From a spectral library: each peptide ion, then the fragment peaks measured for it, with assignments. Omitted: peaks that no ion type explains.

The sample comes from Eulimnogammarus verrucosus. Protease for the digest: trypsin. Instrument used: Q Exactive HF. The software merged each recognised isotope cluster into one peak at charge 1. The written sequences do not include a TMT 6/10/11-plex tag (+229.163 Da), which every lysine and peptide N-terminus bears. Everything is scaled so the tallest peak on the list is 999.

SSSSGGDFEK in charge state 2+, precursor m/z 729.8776
120.081 24 F immonium;
230.170 999 intact tag;
289.207 124 a1;
317.202 181 b1;
376.239 91 a2;
376.275 346 y1;
404.233 120 b2;
463.271 83 a3;
491.265 107 b3;
505.318 90 y2;
550.303 59 a4;
578.297 61 b4;
635.319 53 b5;
652.385 325 y3;
692.340 47 b6;
720.870 48 parent-H2O++;
807.367 459 b7;
824.433 43 y5;
881.454 64 y6;
926.440 33 a8;
954.434 55 b8;
968.486 64 y7;
1083.478 99 b9;
1142.551 67 y9
Reliability: 99%